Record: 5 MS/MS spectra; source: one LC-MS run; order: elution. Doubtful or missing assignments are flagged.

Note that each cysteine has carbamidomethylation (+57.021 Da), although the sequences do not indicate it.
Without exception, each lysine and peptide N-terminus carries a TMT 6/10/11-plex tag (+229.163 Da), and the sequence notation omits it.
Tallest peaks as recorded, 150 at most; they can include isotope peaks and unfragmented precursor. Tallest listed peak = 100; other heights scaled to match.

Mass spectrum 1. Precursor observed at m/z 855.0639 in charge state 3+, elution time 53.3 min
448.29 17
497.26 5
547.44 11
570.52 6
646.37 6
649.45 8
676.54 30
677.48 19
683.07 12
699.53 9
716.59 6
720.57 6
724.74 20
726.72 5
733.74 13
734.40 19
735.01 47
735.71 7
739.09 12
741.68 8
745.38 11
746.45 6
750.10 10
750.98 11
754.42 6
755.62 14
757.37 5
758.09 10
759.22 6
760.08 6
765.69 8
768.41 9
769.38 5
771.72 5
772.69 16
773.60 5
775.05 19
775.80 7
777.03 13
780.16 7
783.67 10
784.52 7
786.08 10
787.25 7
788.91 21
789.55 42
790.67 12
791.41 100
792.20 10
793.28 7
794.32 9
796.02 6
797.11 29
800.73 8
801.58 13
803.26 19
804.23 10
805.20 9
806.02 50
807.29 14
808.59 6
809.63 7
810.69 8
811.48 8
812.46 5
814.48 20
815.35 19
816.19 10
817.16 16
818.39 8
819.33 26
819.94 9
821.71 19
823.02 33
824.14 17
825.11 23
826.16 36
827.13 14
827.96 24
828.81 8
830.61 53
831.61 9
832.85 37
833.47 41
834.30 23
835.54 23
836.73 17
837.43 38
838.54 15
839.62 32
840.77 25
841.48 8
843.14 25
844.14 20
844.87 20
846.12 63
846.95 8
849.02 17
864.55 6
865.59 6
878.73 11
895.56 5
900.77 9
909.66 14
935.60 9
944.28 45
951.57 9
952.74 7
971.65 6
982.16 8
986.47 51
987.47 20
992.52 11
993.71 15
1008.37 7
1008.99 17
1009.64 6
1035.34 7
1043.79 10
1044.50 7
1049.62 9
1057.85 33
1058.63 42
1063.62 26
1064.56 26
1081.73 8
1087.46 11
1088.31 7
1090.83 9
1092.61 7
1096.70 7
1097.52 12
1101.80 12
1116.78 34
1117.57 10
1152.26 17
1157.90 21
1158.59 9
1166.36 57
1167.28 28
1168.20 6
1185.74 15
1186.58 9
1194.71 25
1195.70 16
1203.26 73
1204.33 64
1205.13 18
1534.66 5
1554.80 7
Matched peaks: 448.29: y4; 745.38: y7 +PAE; 986.47: y10 +PGS; 786.08: y15^2; 878.73: y18^2 +GAG; 944.28: y19^2 +M; 1116.78: y22^2 +SEE; 547.44: b3 +TSE; 676.54: b4 +E; 864.55: b6 +MG; 935.60: b7 +A; 992.52: b8 +G; 1063.62: b9 +A; 724.74: b12^2 +PMR; 788.91: b13^2 +E; 837.43: b14^2 +P; 909.66: b16^2 +GS; 993.71: b18^2 +PA; 1101.80: b20^2 +ES; 1166.36: b21^2 +E; 1194.71: b22^2 +G; 814.48: y16^2 or y8-H2O; 849.02: precursor-H2O^3; 746.45: y7 iso1; 987.47: y10 iso1
Putative peptide: TSEEMGAGAPMREPGSPAESEGR with an M+1 precursor - confident, 99%
Residues the ladder does not order: S2-E3, P10-R12, G15-S16, P17-A18

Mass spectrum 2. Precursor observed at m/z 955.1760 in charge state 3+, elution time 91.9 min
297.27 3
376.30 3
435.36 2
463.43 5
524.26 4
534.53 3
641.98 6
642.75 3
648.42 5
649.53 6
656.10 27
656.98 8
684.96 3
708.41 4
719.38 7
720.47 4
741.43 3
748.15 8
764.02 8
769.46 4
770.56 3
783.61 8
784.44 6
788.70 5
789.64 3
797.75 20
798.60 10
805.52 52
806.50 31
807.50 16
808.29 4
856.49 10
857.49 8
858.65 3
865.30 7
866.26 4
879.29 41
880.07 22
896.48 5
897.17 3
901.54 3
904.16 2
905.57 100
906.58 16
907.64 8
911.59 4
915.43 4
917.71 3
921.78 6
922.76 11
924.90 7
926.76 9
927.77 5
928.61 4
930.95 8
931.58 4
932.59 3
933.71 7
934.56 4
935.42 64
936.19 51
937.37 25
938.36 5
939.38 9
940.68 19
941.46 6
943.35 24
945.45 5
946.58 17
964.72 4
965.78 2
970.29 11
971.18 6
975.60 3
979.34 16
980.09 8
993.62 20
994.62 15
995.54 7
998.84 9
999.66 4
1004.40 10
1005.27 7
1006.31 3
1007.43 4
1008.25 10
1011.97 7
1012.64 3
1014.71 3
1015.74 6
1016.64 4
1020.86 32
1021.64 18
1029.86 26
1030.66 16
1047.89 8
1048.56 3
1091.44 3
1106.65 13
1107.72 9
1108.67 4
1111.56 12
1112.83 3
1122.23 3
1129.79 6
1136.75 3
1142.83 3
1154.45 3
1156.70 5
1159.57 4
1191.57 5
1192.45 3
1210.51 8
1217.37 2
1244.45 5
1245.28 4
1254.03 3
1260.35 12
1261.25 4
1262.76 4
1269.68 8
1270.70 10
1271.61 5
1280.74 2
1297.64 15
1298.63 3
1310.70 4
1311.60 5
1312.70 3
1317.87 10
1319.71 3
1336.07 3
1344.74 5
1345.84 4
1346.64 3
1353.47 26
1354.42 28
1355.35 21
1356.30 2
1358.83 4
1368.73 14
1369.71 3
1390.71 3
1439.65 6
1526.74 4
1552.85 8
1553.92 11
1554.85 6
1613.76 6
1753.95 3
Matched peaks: 376.30: y1 +K; 463.43: y2 +S; 534.53: y3 +A; 708.41: y5 +SS; 805.52: y6 +P; 993.62: y8 +ST; 1106.65: y9 +L; 1269.68: y10 +Y; 1368.73: y11 +V; 684.96: y11^2; 1552.85: y13 +PS; 1004.40: y15^2 +PK; 769.46: b4; 856.49: b5 +S; 1310.70: b7 +PK; 656.10: b7^2; 797.75: b10^2 +PSV; 879.29: b11^2 +Y; 979.34: b13^2 +LS; 1029.86: b14^2 +T; 975.60: y8-H2O; 946.58: y14-H2O^2; 926.76: b12-H2O^2; 970.29: b13-H2O^2; 1020.86: b14-H2O^2; 935.42: b12^2 or b6-H2O; 806.50: y6 iso1; 994.62: y8 iso1; 1107.72: y9 iso1; 1369.71: y11 iso1
Putative peptide: DTCYSPKPSVYLSTPSSASK with an M+1 precursor - confident, 99%
Residues the ladder does not order: D1-Y4, P6-K7, P8-S9

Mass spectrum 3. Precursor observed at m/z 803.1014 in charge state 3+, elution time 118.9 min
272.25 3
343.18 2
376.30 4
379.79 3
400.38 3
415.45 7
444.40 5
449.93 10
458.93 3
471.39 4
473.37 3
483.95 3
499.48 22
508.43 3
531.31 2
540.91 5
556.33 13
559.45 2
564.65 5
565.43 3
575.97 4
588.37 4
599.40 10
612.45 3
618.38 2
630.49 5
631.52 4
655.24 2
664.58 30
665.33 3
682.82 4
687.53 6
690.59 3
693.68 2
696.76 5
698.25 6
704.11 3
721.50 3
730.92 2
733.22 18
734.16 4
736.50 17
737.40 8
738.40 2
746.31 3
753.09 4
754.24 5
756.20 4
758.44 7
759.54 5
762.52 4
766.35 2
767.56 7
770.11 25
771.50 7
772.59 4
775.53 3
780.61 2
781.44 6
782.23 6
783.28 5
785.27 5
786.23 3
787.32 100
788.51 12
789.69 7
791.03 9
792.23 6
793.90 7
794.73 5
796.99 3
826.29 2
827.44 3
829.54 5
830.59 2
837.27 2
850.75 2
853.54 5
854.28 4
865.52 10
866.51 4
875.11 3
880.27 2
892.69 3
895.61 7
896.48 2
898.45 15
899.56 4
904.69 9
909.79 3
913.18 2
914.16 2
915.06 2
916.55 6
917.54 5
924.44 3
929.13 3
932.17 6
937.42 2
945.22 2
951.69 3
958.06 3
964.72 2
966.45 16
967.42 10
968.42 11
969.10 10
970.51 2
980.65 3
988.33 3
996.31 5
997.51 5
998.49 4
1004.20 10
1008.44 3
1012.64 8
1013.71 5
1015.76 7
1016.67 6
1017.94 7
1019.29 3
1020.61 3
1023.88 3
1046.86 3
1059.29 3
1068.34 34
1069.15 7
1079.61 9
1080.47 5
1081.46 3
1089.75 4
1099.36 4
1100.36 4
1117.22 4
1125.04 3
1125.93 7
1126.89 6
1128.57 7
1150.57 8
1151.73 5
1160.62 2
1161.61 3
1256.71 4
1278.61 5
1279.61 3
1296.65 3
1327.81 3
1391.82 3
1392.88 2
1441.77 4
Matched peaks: 272.25: y2 +PR; 400.38: y3 +Q; 471.39: y4 +A; 599.40: y5 +Q; 736.50: y6 +H; 865.52: y7 +E; 966.45: y8 +T; 1079.61: y9 +L; 1150.57: y10 +A; 1278.61: y11 +Q; 1391.82: y12 +L; 559.45: b3 +LES; 630.49: b4 +A; 758.44: b5 +Q; 829.54: b6 +A; 916.55: b7 +S; 1256.71: b10 +VLQ; 1327.81: b11 +A; 664.58: b11^2; 904.69: b15^2; 1004.20: b17^2 +QA; 1068.34: b18^2 +Q; 898.45: b7-H2O; 968.42: y18^2 or b16^2; 737.40: y6 iso1; 830.59: b6 iso1; 866.51: y7 iso1; 967.42: y8 iso1; 1080.47: y9 iso1; 1151.73: y10 iso1; 1279.61: y11 iso1; 1392.88: y12 iso1
Putative peptide: LESAQASVLQALTEHQAQPR with an M+1 precursor - confident, 98%
Residues the ladder does not order: L1-S3, P19-R20

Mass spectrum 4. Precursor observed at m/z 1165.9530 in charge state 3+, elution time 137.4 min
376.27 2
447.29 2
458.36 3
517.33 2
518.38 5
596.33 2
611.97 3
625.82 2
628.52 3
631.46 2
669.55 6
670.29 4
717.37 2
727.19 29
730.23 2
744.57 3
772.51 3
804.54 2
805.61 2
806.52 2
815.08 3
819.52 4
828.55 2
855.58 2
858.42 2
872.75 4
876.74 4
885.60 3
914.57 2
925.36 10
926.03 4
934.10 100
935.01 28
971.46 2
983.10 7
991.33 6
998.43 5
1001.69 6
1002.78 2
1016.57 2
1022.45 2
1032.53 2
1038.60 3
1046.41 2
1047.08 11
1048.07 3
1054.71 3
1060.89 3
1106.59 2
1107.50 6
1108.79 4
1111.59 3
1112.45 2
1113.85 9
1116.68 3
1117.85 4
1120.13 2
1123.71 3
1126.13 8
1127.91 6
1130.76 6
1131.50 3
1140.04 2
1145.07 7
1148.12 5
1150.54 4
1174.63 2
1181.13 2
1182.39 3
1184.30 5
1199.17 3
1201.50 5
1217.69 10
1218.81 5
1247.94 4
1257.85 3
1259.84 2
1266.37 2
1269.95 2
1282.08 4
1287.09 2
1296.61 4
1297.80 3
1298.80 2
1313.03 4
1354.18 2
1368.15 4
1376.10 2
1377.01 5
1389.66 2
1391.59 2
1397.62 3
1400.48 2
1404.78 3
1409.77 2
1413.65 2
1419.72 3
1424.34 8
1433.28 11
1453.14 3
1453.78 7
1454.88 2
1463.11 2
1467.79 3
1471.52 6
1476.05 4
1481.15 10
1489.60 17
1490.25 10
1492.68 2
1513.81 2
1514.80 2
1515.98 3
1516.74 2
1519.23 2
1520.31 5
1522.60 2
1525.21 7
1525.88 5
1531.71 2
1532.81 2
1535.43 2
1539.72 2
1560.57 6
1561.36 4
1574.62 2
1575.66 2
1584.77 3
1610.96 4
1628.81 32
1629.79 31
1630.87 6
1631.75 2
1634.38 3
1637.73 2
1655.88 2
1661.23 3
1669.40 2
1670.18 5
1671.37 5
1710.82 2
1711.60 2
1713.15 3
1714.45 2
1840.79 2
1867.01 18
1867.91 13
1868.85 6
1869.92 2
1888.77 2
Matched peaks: 376.27: y1 +K; 447.29: y2 +A; 518.38: y3 +A; 631.46: y4 +I; 744.57: y5 +L; 1001.69: y7 +EQ; 1130.76: y8 +E; 1217.69: y9 +S; 1628.81: y12 +PQW; 815.08: y12^2; 458.36: b2 +VE; 727.19: b8^2; 934.10: b12^2; 1047.08: b14^2 +PQ; 1433.28: b20^2; 1489.60: b21^2 +I; 925.36: b12-H2O^2; 1424.34: b20-H2O^2; 1481.15: b21-H2O^2 or b21-NH3^2; 1002.78: y7 iso1; 1218.81: y9 iso1; 1629.79: y12 iso1
Putative peptide: VELFFKDDANN[+0.9840]DPQWSEEQLIAAK - tentative, 45%; else VELFFKDDAN[+0.9840]NDPQWSEEQLIAAK - doubtful, 25%; else VELFFKDDANNDPQWSEEQLIAAK with an M+1 precursor - doubtful, 10%
Either deamidation, or the instrument picked a heavier isotope.

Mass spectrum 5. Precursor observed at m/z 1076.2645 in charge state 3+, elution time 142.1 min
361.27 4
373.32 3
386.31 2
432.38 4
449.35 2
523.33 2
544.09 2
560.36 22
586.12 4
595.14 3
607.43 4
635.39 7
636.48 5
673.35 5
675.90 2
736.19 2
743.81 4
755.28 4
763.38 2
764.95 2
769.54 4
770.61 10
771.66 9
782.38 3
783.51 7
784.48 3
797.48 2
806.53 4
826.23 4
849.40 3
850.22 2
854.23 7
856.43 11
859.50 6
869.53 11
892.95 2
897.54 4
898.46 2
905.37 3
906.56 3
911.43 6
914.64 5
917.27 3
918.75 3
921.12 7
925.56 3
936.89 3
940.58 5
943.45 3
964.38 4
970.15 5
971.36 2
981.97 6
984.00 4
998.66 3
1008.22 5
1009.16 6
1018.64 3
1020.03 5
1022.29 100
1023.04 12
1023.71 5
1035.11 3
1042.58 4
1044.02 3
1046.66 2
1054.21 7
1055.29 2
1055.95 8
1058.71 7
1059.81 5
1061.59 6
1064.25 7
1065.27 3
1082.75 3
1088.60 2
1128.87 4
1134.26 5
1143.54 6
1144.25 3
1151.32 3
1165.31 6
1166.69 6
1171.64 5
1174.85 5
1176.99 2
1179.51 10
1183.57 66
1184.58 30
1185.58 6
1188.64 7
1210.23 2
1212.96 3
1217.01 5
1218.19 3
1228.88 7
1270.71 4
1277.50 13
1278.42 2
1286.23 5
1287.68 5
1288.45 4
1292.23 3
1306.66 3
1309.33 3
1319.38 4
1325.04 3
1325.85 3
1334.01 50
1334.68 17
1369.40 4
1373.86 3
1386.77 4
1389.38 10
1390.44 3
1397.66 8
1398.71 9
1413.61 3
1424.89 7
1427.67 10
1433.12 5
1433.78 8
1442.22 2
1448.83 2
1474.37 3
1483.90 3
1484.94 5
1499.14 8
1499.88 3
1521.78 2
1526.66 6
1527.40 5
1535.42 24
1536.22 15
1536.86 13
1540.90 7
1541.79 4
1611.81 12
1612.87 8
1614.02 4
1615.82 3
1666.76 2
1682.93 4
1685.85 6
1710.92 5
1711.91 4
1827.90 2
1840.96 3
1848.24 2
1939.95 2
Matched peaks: 373.32: y3 +PTR; 673.35: y5 +NW; 859.50: y7 +GE; 1183.57: y10 +PNI; 1540.90: y11 +K; 1611.81: y12 +A; 806.53: y12^2; 1710.92: y13 +V; 856.43: y13^2; 970.15: y15^2 +VE; 1179.51: y19^2; 1334.01: y22^2 +PIV; 1397.66: y23^2 +Q; 1433.78: y24^2 +A; 361.27: b1 +M; 560.36: b3 +AQ; 869.53: b6 +PIV; 940.58: b7 +A; 1188.64: b9 +FT; 1287.68: b10 +V; 1386.77: b11 +V; 1022.29: b15^2; 1277.50: b20^2; 1334.68: b21^2 +N; 1427.67: b22^2 +W; 1171.64: b9-NH3; 1270.71: b10-NH3; 1184.58: y10 iso1; 1541.79: y11 iso1; 1612.87: y12 iso1; 1711.91: y13 iso1
Putative peptide: MAQPIVAFTVVEVAKPNIGENWPTR with an M+1 precursor - leaning, 75%; else MAQPIVAFTVVEVAKPN[+0.9840]IGENWPTR - doubtful, 20%
Either deamidation, or the instrument picked a heavier isotope.

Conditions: The specimen is from Homo sapiens. Protease used: trypsin. Recorded with CID fragmentation (instrument: Orbitrap Fusion Lumos). The fragment scans are low resolution (about ±0.5 m/z).